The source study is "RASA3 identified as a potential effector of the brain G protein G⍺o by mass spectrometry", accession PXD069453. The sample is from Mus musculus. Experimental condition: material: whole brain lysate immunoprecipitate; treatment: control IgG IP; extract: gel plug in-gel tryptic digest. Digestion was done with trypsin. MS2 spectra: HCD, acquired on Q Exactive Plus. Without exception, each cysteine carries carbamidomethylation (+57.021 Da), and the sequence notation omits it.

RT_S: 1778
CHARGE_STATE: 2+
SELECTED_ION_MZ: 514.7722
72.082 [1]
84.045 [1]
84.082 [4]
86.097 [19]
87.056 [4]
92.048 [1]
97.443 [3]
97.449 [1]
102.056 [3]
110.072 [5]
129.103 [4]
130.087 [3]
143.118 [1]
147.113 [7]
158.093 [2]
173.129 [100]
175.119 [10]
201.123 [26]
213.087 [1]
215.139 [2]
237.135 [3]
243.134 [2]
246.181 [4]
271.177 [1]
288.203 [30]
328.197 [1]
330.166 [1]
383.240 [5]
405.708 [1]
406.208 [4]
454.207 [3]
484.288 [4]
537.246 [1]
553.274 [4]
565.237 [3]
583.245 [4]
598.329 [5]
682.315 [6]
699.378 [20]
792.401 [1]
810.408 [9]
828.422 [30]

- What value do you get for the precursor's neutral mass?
  Evaluating 2 × (m/z − 1.00728) gives 1027.530 Da.

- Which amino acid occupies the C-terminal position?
  Lysine (K)

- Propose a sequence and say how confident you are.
  SLETNTHVK (confidence 99%)

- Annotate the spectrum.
  V immonium 72.082
E-H2O immonium 84.045
K-NH3 immonium 84.082
L/I immonium 86.097
N immonium 87.056
E immonium 102.056
H immonium 110.072
y1-H2O 129.103
y1-NH3 130.087
y1 147.113
a2 173.129
b2 201.123
internal LE-CO 215.139
internal HV 237.135
internal LE 243.134
y2 246.181
b3 330.166
y3 383.240
y7-H2O 2+ 405.708
internal TNTH 454.207
y4 484.288
y5 598.329
y6 699.378
y7-H2O 810.408
y7 828.422